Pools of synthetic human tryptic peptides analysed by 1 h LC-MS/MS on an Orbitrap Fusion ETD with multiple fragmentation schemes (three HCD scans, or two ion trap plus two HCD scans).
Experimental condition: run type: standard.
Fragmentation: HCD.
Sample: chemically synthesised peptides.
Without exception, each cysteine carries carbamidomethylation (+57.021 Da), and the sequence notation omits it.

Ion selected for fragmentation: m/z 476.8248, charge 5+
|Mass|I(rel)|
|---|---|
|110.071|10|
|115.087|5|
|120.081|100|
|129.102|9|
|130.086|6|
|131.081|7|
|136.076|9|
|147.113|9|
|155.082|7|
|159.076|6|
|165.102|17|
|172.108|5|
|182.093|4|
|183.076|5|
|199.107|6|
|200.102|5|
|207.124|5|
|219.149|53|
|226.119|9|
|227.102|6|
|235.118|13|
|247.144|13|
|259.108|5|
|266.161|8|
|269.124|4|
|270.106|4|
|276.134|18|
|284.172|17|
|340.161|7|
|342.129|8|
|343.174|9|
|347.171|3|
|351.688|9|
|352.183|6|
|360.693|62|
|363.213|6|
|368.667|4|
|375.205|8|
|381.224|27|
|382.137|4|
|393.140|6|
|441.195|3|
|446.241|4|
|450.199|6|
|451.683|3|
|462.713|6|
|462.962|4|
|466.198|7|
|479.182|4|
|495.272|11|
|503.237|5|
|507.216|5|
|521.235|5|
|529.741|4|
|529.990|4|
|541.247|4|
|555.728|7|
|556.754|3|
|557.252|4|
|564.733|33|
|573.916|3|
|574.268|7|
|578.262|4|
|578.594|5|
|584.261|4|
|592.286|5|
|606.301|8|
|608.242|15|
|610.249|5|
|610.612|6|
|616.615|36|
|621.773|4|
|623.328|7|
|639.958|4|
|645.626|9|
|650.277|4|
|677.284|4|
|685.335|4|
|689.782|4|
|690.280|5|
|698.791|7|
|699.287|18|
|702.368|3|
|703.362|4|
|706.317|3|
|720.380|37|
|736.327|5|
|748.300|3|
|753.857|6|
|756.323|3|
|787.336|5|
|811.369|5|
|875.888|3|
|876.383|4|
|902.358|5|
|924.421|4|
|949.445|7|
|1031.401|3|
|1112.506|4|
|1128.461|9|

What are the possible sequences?
1. VFQASPEDHEKYGGDPQNPHK - 0.99

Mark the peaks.
y1 (147.113), y2 (284.172), y3 (381.224), y4 (495.272), y5 (623.328), y6 (720.380), y6^2+ (360.693), y9 (949.445), y10 (1112.506), y10^2+ (556.754), y12^2+ (685.335), y13^2+ (753.857), y14^2+ (811.369), y14^3+ (541.247), y15^2+ (875.888), y15^3+ (584.261), y16^2+ (924.421), y16^3+ (616.615), y17^3+ (645.626), b2 (247.144), b3 (375.205), b4 (446.241), y1-H2O (129.102), y1-NH3 (130.086), y2-H2O (266.161), y3-H2O (363.213), y5-NH3 (606.301), y6-NH3 (703.362), y6-NH3^2+ (352.183), b13-NH3^2+ (736.327), a2 (219.149), internal AS-CO (131.081), internal AS (159.076), internal QA-CO (172.108), internal PE-CO (199.107), internal QA (200.102), internal PH-CO (207.124), internal PQ (226.119), internal PE (227.102), internal PH (235.118), internal GDP (270.106), internal FQ (276.134), internal PQN (340.161), internal PED (342.129), internal FQA (347.171), internal EDH (382.137), internal YGGD (393.140), imm(H) (110.071), imm(F) (120.081), imm(Y) (136.076), y10^2+ isotope (557.252), y15^2+ isotope (876.383)

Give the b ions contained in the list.
b2, b3 and b4.

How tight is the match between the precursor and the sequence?
The m/z calculates to 476.8249, so the error is -0.2 ppm.